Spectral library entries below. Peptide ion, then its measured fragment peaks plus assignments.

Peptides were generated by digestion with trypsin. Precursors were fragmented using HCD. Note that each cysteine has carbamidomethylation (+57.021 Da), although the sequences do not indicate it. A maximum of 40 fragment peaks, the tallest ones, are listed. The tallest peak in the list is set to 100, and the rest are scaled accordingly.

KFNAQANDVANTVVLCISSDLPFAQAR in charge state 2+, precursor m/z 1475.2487
m/z 163.969 intensidad 14, m/z 164.025 intensidad 11
m/z 175.119 intensidad 14 "y1", m/z 178.315 intensidad 15
m/z 178.321 intensidad 23, m/z 246.156 intensidad 12 "y2"
m/z 374.214 intensidad 11 "y3", m/z 445.251 intensidad 13 "y4"
m/z 572.282 intensidad 10 "b5-NH3", m/z 589.309 intensidad 10 "b5"
m/z 660.345 intensidad 21 "b6", m/z 689.372 intensidad 95 "y6"
m/z 774.388 intensidad 12 "b7", m/z 802.456 intensidad 100 "y7"
m/z 889.415 intensidad 47 "b8", m/z 917.482 intensidad 11 "y8"
m/z 971.458 intensidad 9 "b9-NH3", m/z 988.483 intensidad 35 "b9"
m/z 1004.514 intensidad 24 "y9", m/z 1059.521 intensidad 24 "b10"
m/z 1091.546 intensidad 68 "y10", m/z 1173.563 intensidad 18 "b11"
m/z 1204.630 intensidad 31 "y11", m/z 1274.610 intensidad 13 "b12"
m/z 1355.666 intensidad 10 "b13-H2O", m/z 1356.659 intensidad 12 "b13-NH3"
m/z 1364.659 intensidad 71 "y12", m/z 1373.677 intensidad 28 "b13"
m/z 1466.237 intensidad 17 "precursor-H2O^2", m/z 1466.736 intensidad 68 "precursor-NH3^2"
m/z 1472.746 intensidad 34 "b14", m/z 1477.743 intensidad 76 "y13"
m/z 1576.811 intensidad 64 "y14", m/z 1585.828 intensidad 22 "b15"
m/z 1675.879 intensidad 25 "y15", m/z 1776.924 intensidad 22 "y16"
m/z 1859.944 intensidad 10, m/z 1890.968 intensidad 21 "y17"
m/z 1891.971 intensidad 28 "y17+i", m/z 1962.005 intensidad 39 "y18"
Assignment confidence: 0.99

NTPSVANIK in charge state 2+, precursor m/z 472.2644
m/z 120.081 intensidad 16, m/z 129.102 intensidad 16 "y1-H2O"
m/z 130.086 intensidad 6 "y1-NH3", m/z 143.081 intensidad 8
m/z 147.113 intensidad 11 "y1", m/z 171.076 intensidad 8
m/z 175.086 intensidad 7, m/z 175.119 intensidad 8
m/z 178.317 intensidad 15, m/z 187.144 intensidad 14
m/z 188.103 intensidad 11 "a2", m/z 202.082 intensidad 5
m/z 216.098 intensidad 5 "b2", m/z 217.097 intensidad 7
m/z 235.108 intensidad 100, m/z 239.150 intensidad 4
m/z 240.134 intensidad 5, m/z 263.102 intensidad 11
m/z 266.113 intensidad 6, m/z 300.192 intensidad 5
m/z 302.146 intensidad 4, m/z 319.172 intensidad 23
m/z 364.719 intensidad 13 "y7^2", m/z 441.267 intensidad 7
m/z 441.761 intensidad 5, m/z 445.277 intensidad 5 "y4"
m/z 463.260 intensidad 4 "precursor-H2O^2", m/z 469.241 intensidad 5
m/z 482.236 intensidad 24, m/z 544.345 intensidad 4 "y5"
m/z 569.267 intensidad 42, m/z 631.377 intensidad 10 "y6"
m/z 642.381 intensidad 8, m/z 643.385 intensidad 20
m/z 665.300 intensidad 9, m/z 666.283 intensidad 27
m/z 683.310 intensidad 82, m/z 728.429 intensidad 26 "y7"
m/z 730.306 intensidad 8, m/z 840.362 intensidad 6
Assignment confidence: 0.99

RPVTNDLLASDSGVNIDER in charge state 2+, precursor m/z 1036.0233
m/z 157.108 intensidad 4 "y1-H2O", m/z 175.119 intensidad 10 "y1"
m/z 178.315 intensidad 7, m/z 178.321 intensidad 10
m/z 254.161 intensidad 9 "b2", m/z 287.135 intensidad 2 "y2-NH3"
m/z 304.161 intensidad 69 "y2", m/z 419.188 intensidad 2 "y3"
m/z 629.289 intensidad 2 "y5-NH3", m/z 665.337 intensidad 2 "b6-H2O"
m/z 683.346 intensidad 34 "b6", m/z 736.047 intensidad 3
m/z 796.431 intensidad 2 "b7", m/z 889.436 intensidad 44 "y8"
m/z 909.514 intensidad 5 "b8", m/z 980.553 intensidad 3 "b9"
m/z 1003.502 intensidad 2, m/z 1006.498 intensidad 11
m/z 1014.012 intensidad 4, m/z 1018.011 intensidad 2
m/z 1018.508 intensidad 4, m/z 1027.018 intensidad 70 "precursor-H2O^2"
m/z 1027.515 intensidad 100 "precursor-NH3^2", m/z 1067.580 intensidad 2 "b10"
m/z 1091.497 intensidad 3 "y10", m/z 1162.530 intensidad 2 "y11"
m/z 1164.596 intensidad 4 "b11-H2O", m/z 1182.609 intensidad 44 "b11"
m/z 1269.640 intensidad 2 "b12", m/z 1275.615 intensidad 3 "y12"
m/z 1388.699 intensidad 35 "y13", m/z 1425.727 intensidad 3 "b14"
m/z 1539.770 intensidad 4 "b15", m/z 1652.853 intensidad 3 "b16"
m/z 1749.874 intensidad 5 "b17-H2O", m/z 1750.864 intensidad 6 "b17-NH3"
m/z 1767.883 intensidad 58 "b17", m/z 1817.882 intensidad 9 "y17"
m/z 1896.925 intensidad 7 "b18", m/z 1914.936 intensidad 8 "y18"
Assignment confidence: 0.99

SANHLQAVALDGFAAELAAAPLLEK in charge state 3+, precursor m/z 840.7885
m/z 178.320 intensidad 25, m/z 185.128 intensidad 8 "internal AL"
m/z 201.087 intensidad 10 "internal AE", m/z 211.144 intensidad 10 "internal PL"
m/z 272.124 intensidad 9 "internal AAE", m/z 276.155 intensidad 10 "y2"
m/z 286.139 intensidad 8 "internal LDG", m/z 300.155 intensidad 10 "internal ALD"
m/z 314.171 intensidad 8 "internal AEL", m/z 324.228 intensidad 9 "internal PLL"
m/z 357.176 intensidad 9 "internal ALDG", m/z 389.239 intensidad 20 "y3"
m/z 453.270 intensidad 16 "internal PLLE", m/z 523.261 intensidad 10 "b5"
m/z 589.301 intensidad 27 "b12^2", m/z 599.376 intensidad 100 "y5"
m/z 648.837 intensidad 12, m/z 651.321 intensidad 13 "b6"
m/z 662.835 intensidad 19 "b13^2", m/z 670.413 intensidad 61 "y6"
m/z 689.350 intensidad 8 "b14-H2O^2", m/z 698.354 intensidad 24 "b14^2"
m/z 722.358 intensidad 28 "b7", m/z 733.873 intensidad 13 "b15^2"
m/z 741.450 intensidad 81 "y7", m/z 798.393 intensidad 12 "b16^2"
m/z 812.487 intensidad 98 "y8", m/z 821.426 intensidad 50 "b8"
m/z 892.463 intensidad 54 "b9", m/z 925.571 intensidad 53 "y9"
m/z 1005.546 intensidad 23 "b10", m/z 1049.573 intensidad 19
m/z 1054.614 intensidad 35 "y10", m/z 1120.573 intensidad 18 "b11"
m/z 1125.651 intensidad 38 "y11", m/z 1177.595 intensidad 59 "b12"
m/z 1196.687 intensidad 16 "y12", m/z 1324.665 intensidad 16 "b13"
m/z 1395.700 intensidad 9 "b14", m/z 1396.703 intensidad 13 "b14+i"
Assignment confidence: 0.99